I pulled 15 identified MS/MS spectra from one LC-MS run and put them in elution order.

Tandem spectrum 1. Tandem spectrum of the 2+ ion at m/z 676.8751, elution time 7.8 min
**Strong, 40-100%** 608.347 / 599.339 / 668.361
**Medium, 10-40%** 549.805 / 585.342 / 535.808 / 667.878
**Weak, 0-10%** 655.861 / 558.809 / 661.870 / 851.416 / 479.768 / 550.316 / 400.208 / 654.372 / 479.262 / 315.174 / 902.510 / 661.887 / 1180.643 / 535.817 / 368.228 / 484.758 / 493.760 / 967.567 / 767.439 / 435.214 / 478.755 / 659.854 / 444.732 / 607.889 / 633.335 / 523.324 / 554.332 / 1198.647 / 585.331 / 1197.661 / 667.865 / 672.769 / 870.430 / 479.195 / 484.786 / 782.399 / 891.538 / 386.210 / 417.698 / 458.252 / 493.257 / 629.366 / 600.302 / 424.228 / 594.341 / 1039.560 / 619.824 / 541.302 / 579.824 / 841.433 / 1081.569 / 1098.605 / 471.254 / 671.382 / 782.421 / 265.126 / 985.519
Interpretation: SARARAGESVLVH, probability 99%
Elemental formula: C56H97N21O18 | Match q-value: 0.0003
Marked peaks:
y3: 368.23
y5: 554.33
b3: 315.17
b4: 386.21
b8^2: 400.21
b10: 985.52
b10^2: 493.26
b11: 1098.61
b11^2: 549.81
b12: 1197.66
b12^2: 599.34
b8-NH3: 782.40
b9-NH3^2: 435.21
b10-NH3^2: 484.76
b11-NH3: 1081.57
b12-NH3: 1180.64
precursor-H2O^2: 667.87
precursor-NH3^2: 668.36

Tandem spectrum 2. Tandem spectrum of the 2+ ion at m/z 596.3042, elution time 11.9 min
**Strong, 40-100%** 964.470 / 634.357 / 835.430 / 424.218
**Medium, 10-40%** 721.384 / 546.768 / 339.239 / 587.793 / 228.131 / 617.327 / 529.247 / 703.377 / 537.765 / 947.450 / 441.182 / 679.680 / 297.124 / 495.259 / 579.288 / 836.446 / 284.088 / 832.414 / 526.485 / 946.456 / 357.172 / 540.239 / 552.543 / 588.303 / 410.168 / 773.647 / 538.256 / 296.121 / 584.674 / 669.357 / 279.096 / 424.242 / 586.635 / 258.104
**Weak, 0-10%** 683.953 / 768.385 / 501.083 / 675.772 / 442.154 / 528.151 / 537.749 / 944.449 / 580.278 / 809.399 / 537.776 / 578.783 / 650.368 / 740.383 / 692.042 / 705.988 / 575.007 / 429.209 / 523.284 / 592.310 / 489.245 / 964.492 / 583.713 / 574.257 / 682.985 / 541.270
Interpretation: VQEGGSPIKYN, probability 99%
Elemental formula: C52H82N14O18 | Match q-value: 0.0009
Marked peaks:
y2: 296.12
y3: 424.22
y5: 634.36
y6: 721.38
y8: 835.43
y9: 964.47
y10^2: 546.77
b2: 228.13
b3: 357.17
b8: 768.39
y2-NH3: 279.10
y5-NH3: 617.33
y6-H2O: 703.38
y9-H2O: 946.46
y9-NH3: 947.45
y10-H2O^2: 537.77
y10-NH3^2: 538.26
b6-H2O: 540.24
precursor-NH3^2: 587.79
internal PIK: 339.24

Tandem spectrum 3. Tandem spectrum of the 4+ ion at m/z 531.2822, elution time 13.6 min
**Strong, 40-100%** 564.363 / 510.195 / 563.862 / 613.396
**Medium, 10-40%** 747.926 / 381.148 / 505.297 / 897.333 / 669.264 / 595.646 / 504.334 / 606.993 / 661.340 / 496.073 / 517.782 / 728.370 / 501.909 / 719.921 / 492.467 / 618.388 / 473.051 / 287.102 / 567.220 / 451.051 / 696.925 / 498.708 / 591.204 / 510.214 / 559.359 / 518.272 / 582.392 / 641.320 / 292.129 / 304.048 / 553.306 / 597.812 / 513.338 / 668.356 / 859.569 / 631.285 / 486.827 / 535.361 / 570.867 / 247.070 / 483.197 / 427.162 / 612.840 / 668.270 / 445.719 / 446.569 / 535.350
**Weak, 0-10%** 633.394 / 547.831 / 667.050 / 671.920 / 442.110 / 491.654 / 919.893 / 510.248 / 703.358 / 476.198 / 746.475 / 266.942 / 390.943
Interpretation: HNEETGDNVGPLIIKKKET, probability 99%
Elemental formula: C91H152N26O32 | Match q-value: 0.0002
Marked peaks:
y4: 505.30
y5: 633.39
y6: 746.48
y7: 859.57
y8^2: 486.83
y9^2: 535.35
y10^2: 563.86
y11^2: 613.40
b3: 381.15
b4: 510.20
b6: 668.27
b8: 897.33
b9^2: 498.71
b18^3: 668.36
y14-NH3^2: 747.93
b11-NH3^2: 567.22
y10^2 M+1: 564.36

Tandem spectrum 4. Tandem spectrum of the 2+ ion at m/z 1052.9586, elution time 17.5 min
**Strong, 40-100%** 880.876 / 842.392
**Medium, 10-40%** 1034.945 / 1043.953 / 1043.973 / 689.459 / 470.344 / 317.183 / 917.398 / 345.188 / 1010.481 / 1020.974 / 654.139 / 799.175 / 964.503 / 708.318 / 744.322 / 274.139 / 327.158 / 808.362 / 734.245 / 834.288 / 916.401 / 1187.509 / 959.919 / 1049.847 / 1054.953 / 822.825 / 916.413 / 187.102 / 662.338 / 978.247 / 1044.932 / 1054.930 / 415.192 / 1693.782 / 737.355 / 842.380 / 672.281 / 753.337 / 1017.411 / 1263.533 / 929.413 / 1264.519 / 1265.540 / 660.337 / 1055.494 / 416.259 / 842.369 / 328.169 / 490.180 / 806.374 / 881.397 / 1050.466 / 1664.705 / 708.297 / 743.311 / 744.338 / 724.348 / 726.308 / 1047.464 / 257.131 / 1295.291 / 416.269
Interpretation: VSSAPDDAVSEEEEEDQLR, probability 99%
Elemental formula: C84H133N23O40 | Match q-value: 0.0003
Marked peaks:
y3: 416.26
y5: 660.34
y8: 1047.46
y10: 1263.53
y15^2: 880.88
y16^2: 916.40
y17^2: 959.92
b3: 274.14
b7: 672.28
b8: 743.31
b9: 842.39
b10: 929.41
b12: 1187.51
y12-H2O^2: 708.32
precursor-H2O^2: 1043.95

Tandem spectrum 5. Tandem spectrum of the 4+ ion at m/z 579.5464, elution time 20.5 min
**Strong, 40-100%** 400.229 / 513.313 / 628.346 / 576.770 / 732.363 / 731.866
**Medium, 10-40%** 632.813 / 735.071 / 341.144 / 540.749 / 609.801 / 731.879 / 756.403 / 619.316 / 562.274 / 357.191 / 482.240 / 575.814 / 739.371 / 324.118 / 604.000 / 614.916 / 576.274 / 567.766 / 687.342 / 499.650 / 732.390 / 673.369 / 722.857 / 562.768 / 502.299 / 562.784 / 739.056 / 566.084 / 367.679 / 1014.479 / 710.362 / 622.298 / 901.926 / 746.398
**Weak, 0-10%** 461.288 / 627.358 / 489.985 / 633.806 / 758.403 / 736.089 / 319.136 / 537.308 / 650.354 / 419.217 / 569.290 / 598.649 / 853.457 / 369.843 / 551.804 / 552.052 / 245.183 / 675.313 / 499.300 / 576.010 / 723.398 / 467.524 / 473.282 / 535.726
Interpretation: APDKTEVTGDHIPTPQDLPQR, probability 90%
Elemental formula: C99H159N29O35 | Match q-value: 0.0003
Marked peaks:
y3: 400.23
y4: 513.31
y5: 628.35
y6: 756.40
y7: 853.46
b10: 1014.48
b11^2: 576.27
b12^2: 632.81
b14^2: 731.87
b17^2: 901.93
y6-NH3: 739.37
b11-NH3^2: 567.77
b14-H2O^2: 722.86
internal PQD: 341.14
b14^2 M+1: 732.36

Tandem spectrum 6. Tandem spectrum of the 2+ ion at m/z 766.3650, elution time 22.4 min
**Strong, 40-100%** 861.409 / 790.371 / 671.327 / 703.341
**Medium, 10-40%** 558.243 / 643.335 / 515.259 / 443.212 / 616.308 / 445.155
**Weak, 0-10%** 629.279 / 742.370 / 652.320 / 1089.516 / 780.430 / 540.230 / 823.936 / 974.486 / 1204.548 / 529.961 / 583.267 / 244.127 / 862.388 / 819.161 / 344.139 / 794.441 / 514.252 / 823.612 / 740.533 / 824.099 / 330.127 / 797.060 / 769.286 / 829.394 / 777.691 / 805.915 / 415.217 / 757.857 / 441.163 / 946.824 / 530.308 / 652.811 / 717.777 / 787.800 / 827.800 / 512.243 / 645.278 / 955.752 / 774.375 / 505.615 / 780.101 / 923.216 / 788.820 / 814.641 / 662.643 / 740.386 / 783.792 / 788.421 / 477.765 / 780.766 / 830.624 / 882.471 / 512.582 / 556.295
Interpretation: LDVDDIASSTDRPQ, probability 99%
Elemental formula: C62H102N18O27 | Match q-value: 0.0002
Marked peaks:
y2: 244.13
y4: 515.26
y5: 616.31
y6: 703.34
y7: 790.37
y8: 861.41
y9: 974.49
y10: 1089.52
y11: 1204.55
y12^2: 652.32
b4: 443.21
b5: 558.24
b6: 671.33
b7: 742.37
b8: 829.39
b5-H2O: 540.23
a4: 415.22
a6: 643.34
precursor-NH3^2: 757.86
internal DVDD: 445.16

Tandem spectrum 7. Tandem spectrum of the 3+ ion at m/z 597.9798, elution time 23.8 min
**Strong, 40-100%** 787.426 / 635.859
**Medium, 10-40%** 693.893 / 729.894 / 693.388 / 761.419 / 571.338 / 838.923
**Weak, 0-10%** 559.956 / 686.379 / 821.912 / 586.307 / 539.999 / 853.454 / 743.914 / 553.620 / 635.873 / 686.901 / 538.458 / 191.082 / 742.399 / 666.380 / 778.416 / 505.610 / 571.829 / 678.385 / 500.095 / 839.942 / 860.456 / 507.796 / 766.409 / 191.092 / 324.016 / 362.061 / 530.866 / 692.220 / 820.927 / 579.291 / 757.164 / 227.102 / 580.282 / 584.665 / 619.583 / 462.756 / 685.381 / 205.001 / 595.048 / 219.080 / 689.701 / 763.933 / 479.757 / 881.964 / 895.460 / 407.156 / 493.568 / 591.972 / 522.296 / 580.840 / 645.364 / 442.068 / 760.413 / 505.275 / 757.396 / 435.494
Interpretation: SMSTPVTLKKDYPVEP, probability 90%
Elemental formula: C80H130N18O26S | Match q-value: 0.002
Marked peaks:
y12^2: 693.39
y13^2: 743.91
y14^2: 787.43
b2: 219.08
b4: 407.16
b15^2: 838.92
y2-H2O: 227.10
y8-NH3^2: 479.76
y11-H2O^2: 635.86
y14-H2O^2: 778.42
b11-NH3^2: 586.31
a2: 191.08
precursor-H2O^3: 591.97
y12^2 M+1: 693.89

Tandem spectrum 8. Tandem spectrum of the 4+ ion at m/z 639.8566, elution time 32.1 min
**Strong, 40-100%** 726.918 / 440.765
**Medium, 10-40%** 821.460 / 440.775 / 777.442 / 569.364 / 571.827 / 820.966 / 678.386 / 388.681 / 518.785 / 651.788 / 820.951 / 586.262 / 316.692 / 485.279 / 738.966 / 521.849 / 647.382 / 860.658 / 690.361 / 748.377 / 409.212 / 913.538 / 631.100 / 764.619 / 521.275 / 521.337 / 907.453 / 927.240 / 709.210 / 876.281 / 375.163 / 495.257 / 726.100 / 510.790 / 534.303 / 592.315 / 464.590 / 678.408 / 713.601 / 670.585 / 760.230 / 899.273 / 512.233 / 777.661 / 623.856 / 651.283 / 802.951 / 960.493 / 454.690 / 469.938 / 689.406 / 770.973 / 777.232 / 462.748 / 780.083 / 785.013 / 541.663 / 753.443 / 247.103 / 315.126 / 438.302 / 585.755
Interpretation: YTQKAPQVSTPTLVEAARNLGRVG, probability 90%
Elemental formula: C111H186N34O35 | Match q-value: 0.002
Marked peaks:
y9: 913.54
y13^2: 678.39
y14^2: 726.92
y15^2: 777.44
y16^2: 820.95
b4: 521.28
b5: 592.32
b7^2: 409.21
b2-H2O: 247.10
b3-H2O: 375.16

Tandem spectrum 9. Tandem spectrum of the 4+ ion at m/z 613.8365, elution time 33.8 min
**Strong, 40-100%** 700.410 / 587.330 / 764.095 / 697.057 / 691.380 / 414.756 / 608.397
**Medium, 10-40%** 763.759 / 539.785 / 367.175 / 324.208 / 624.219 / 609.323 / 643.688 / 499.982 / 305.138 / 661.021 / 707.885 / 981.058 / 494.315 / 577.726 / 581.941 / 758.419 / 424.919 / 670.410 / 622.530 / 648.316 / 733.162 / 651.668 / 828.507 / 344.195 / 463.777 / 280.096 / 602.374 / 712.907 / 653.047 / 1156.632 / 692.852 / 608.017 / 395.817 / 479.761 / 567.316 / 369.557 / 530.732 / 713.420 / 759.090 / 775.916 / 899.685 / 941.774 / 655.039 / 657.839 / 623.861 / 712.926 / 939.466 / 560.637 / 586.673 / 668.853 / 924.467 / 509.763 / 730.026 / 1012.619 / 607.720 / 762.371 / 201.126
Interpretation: YSIQGQHTISPLDLAKLNQVAR, probability 90%
Elemental formula: C108H178N32O33 | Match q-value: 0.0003
Marked peaks:
y5: 587.33
y6: 700.41
y7: 828.51
y7^2: 414.76
y9: 1012.62
y13^2: 712.91
y18^2: 981.06
y19^3: 697.06
y21^3: 763.76
internal QHT: 367.18
y21^3 M+1: 764.10

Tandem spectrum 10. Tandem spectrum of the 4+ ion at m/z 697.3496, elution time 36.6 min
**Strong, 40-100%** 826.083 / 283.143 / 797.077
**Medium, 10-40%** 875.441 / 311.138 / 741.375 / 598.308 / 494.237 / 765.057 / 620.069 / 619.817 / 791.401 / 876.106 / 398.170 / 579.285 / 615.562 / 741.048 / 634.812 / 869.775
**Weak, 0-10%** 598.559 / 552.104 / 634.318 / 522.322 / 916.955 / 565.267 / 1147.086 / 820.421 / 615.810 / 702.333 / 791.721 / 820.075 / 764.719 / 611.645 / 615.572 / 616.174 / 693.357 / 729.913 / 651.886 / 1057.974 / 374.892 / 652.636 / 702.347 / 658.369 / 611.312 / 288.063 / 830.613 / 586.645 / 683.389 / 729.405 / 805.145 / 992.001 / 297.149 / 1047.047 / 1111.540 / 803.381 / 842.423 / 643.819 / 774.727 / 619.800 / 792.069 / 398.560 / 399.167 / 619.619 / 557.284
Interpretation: YFSPAQFLYRIDQPKETHAFGRD, probability 99%
Elemental formula: C129H184N34O36 | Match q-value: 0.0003
Marked peaks:
y4: 494.24
y5: 565.27
y5^2: 283.14
y6: 702.33
y7: 803.38
y10^2: 579.29
y14^3: 557.28
y15^2: 916.96
y15^3: 611.65
y17^2: 1047.05
y18^3: 741.05
y19^3: 764.72
y20^3: 797.08
y21^3: 826.08
y21^4: 619.82
b2: 311.14
b3: 398.17
b18^2: 1111.54
b18^3: 741.38
b19^2: 1147.09
b19^3: 765.06
y11-H2O^2: 634.32
y11-NH3^2: 634.81
y21^4 M+1: 620.07

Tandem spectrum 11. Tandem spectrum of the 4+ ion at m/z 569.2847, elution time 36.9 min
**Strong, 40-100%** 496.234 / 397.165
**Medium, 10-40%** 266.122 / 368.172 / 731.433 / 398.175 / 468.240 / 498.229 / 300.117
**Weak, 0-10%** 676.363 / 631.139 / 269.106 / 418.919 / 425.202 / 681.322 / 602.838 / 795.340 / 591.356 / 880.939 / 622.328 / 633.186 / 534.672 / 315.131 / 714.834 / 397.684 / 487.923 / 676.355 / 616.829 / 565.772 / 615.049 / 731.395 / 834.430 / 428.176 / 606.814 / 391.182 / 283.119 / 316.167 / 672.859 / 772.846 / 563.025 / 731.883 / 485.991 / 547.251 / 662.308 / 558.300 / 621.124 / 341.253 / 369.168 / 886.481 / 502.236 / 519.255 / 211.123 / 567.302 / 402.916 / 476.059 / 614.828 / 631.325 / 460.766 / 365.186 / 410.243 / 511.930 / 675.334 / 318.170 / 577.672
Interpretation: AGHMVPSDQGEMALKMMKLVT, probability 90%
Elemental formula: C96H164N26O29S4 | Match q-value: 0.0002
Marked peaks:
y5: 591.36
y12^2: 676.36
b3: 266.12
b4: 397.17
b5: 496.23
b8: 795.34
b8^2: 398.18
y13-H2O^2: 731.40
y13-NH3^2: 731.88
y16-H2O^2: 880.94
b7-H2O: 662.31
a4: 369.17
a5: 468.24
internal PSD: 300.12
internal QGE: 315.13
internal MAL: 316.17
internal KLV: 341.25
internal HMV: 368.17
internal KMM: 391.18
internal PSDQ: 428.18

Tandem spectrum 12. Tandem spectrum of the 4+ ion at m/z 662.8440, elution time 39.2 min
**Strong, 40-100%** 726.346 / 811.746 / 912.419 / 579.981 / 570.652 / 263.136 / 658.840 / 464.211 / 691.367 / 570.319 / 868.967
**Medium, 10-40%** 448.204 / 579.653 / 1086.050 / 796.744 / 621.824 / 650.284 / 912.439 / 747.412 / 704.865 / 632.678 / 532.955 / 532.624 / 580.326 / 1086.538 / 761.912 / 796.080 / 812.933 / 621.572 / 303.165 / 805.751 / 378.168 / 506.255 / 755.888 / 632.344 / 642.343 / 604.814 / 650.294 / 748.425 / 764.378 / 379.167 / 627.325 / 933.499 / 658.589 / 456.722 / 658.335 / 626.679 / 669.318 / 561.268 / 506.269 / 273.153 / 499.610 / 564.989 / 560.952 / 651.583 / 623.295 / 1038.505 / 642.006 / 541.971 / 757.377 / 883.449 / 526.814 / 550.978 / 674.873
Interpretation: SKSSMFQTRSLKELLWGYKDPF, probability 99%
Elemental formula: C122H186N30O34S | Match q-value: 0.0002
Marked peaks:
y2: 263.14
y3: 378.17
y4: 506.26
y5: 669.32
y6: 726.35
y7: 912.42
y7^2: 456.72
y13^3: 532.62
y20^3: 811.75
b3: 303.17
b11^2: 627.33
b12^2: 691.37
b13^2: 755.89
b15^2: 868.97
b15^3: 579.65
b20^3: 796.08
y7-NH3^2: 448.20
b6-H2O: 650.29
precursor-H2O^4: 658.34
precursor-NH3^4: 658.59
internal GYKD: 464.21
y13^3 M+1: 532.96

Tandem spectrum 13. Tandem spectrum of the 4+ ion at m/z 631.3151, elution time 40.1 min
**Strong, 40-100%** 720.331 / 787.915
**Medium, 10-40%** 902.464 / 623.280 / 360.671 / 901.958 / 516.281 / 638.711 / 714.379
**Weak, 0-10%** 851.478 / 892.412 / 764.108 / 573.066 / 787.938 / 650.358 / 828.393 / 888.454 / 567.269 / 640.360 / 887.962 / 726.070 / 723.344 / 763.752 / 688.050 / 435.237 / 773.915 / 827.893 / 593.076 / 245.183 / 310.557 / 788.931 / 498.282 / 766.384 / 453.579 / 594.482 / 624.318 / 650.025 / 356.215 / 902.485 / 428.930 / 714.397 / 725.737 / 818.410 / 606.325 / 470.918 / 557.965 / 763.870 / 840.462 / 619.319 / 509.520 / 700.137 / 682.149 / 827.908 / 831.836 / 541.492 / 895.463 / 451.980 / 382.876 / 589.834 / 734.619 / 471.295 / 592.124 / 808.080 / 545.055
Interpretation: NLRQQVEQFARGFPMPGFDER, probability 90%
Elemental formula: C111H168N34O32S | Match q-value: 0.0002
Marked peaks:
y5: 623.28
y6: 720.33
y6^2: 360.67
y13^2: 763.87
y14^2: 827.89
y15^2: 892.41
b5: 640.36
b12^2: 714.38
b13^2: 787.92
b14^3: 557.97
b15^2: 901.96
y14^2 M+1: 828.39
b15^2 M+1: 902.46

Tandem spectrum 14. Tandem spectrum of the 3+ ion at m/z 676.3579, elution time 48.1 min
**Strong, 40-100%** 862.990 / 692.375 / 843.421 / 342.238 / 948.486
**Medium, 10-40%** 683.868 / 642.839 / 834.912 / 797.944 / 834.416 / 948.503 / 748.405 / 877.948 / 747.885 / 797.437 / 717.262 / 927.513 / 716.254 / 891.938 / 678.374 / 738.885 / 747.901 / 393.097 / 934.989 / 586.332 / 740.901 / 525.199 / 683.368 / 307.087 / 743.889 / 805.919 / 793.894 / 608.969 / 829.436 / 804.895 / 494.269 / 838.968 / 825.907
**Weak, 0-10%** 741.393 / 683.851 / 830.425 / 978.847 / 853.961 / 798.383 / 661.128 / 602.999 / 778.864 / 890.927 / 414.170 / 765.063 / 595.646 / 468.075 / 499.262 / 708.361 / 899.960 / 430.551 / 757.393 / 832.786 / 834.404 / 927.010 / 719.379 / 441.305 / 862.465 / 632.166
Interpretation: [Acetyl]-MEPDNSPRKIQFTVPLL, probability 90%
Elemental formula: C91H147N23O27S | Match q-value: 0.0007
Marked peaks:
y3: 342.24
y4: 441.31
y15^2: 862.99
y16^2: 927.51
b6: 716.25
b13^2: 793.89
b14^2: 843.42
b15^2: 891.94
b16^2: 948.49
b14-H2O^2: 834.42
b14-NH3^2: 834.91

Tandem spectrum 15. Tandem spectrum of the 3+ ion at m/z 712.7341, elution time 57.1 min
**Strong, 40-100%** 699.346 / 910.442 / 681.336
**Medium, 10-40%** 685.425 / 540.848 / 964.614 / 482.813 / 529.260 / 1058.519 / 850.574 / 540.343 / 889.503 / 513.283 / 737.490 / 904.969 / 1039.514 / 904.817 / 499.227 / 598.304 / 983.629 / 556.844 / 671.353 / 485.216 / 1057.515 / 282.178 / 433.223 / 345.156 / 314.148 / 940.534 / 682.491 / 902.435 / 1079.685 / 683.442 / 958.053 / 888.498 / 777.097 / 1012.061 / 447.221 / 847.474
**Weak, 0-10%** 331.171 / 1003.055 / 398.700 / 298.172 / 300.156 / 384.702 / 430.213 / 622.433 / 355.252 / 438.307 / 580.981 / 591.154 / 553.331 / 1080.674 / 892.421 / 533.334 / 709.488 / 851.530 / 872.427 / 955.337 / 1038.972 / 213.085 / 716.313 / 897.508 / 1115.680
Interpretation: PVTGWGTPNFPALLKTLLNP, probability 90%
Elemental formula: C102H158N24O26 | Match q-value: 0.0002
Marked peaks:
y6: 685.43
y10: 1079.69
y10^2: 540.34
b3: 298.17
b6: 598.30
b7: 699.35
b9: 910.44
b10: 1057.52
b17^2: 897.51
y2-NH3: 213.09
y9-H2O: 964.61
y9-H2O^2: 482.81
b7-H2O: 681.34
b9-H2O: 892.42
b10-H2O: 1039.51
b17-H2O^2: 888.50
a7: 671.35
internal TGW: 345.16
y10^2 M+1: 540.85

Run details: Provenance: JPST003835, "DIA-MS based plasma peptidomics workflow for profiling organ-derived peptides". Species: Mus musculus. The sample: material: kidney; extract: endogenous peptide extract. No protease was used to prepare these peptides. Tandem mass spectra were obtained on timsTOF HT.